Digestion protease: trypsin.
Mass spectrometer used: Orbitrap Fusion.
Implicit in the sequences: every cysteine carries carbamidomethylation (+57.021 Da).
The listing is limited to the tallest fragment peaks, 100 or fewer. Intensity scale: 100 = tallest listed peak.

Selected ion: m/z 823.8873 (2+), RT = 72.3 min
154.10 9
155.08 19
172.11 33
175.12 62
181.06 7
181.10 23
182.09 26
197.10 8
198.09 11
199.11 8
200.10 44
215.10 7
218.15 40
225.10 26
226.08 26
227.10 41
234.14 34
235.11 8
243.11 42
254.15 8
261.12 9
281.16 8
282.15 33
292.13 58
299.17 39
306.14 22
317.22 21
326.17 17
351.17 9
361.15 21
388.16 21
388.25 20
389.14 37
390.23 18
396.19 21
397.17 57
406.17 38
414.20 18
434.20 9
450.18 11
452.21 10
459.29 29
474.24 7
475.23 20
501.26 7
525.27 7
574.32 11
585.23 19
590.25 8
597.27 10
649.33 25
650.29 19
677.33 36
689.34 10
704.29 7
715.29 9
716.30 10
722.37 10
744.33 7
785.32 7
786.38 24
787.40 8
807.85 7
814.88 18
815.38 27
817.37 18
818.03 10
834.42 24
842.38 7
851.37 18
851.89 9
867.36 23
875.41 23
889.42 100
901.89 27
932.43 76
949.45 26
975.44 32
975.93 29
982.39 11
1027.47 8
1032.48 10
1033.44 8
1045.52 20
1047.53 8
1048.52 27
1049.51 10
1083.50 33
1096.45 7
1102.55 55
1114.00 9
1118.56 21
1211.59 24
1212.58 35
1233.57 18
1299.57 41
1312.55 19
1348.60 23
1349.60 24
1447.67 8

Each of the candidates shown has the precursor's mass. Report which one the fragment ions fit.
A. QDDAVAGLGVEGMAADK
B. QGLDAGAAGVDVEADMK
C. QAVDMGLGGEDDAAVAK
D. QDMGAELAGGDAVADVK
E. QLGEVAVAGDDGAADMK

QAVDMGLGGEDDAAVAK (C). Matched fragment ions of the b and y series: 2 for A, 4 for B, 15 for C, 0 for D and 2 for E.

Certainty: 99%
Marked peaks:
| m/z | ion |
|---|---|
| 172.11 | a2 |
| 182.09 | b2-18 |
| 200.10 | b2 |
| 218.15 | y2 |
| 281.16 | b3-18 |
| 282.15 | b3-17 |
| 299.17 | b3 |
| 317.22 | y3 |
| 388.25 | y4 |
| 396.19 | b4-18 |
| 397.17 | b4-17 |
| 414.20 | b4 |
| 459.29 | y5 |
| 574.32 | y6 |
| 585.23 | b6-17 |
| 689.34 | y7 |
| 814.88 | parent-18(2+) |
| 815.38 | parent-17(2+) |
| 875.41 | y9 |
| 932.43 | y10 |
| 1045.52 | y11 |
| 1233.57 | y13 |
| 1312.55 | b14-18 |
| 1348.60 | y14 |
| 1349.60 | y14 13C |
| 1447.67 | y15 |
Probable second peptide in the scan: AAYQYVYHMQGVSK [z=2] - y2 234.14, b3 306.14, y4 390.23, b4 434.20, b5 597.27, y6 649.33, y8 949.45, y9 1048.52, y10 1211.59